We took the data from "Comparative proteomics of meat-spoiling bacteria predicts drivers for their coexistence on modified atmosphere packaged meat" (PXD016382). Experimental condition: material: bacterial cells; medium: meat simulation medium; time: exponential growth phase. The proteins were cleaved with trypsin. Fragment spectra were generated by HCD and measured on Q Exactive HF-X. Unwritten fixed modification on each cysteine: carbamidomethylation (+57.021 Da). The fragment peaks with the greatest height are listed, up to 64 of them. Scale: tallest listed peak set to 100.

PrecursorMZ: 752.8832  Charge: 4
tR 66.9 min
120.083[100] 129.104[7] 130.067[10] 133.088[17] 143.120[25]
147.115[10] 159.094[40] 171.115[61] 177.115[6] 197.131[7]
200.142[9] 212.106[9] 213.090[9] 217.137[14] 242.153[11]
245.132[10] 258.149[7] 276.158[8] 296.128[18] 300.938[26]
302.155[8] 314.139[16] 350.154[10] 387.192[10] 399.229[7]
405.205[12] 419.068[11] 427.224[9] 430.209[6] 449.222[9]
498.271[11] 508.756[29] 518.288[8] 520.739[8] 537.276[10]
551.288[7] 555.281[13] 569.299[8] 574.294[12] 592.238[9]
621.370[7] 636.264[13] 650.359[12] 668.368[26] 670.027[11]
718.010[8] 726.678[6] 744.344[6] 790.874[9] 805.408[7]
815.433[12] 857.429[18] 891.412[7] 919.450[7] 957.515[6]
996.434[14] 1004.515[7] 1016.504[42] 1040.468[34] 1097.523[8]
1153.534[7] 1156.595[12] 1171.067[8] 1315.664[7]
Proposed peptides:
1. VAAPDTIFPFGQAENIWLPNATDIEEK and a sodium ion in place of a proton (+21.982 Da), position not fixed by the fragments (90%)
Protein's organism: Carnobacterium divergens
Observed mass: 3007.504 Da
Fragment assignments: y1+ (147.115), y2+ (276.158), y3+ (405.205), y4+ (518.288), y7+ (805.408), y8+ (919.450), y9+ (1016.504), y9++ (508.756), y19++ (1097.523), y20++ (1171.067), b2+ (171.115), b3+ (242.153), b6+ (555.281), b7+ (668.368), b8+ (815.433), b13+ (1315.664), y1-H2O+ (129.104), y2-H2O+ (258.149), y2-NH3++ (130.067), y3-H2O+ (387.192), b6-H2O+ (537.276), b7-H2O+ (650.359), a2+ (143.120), int(PN) (212.106), int(PD) (213.090), int(FP-CO) (217.137), int(FP) (245.132), int(PDT-H2O) (296.128), int(PFG) (302.155), int(PDT) (314.139), int(PDTI) (427.224), int(FPFG) (449.222), int(PDTIF) (574.294), imm(F) (120.083), imm(W) (159.094)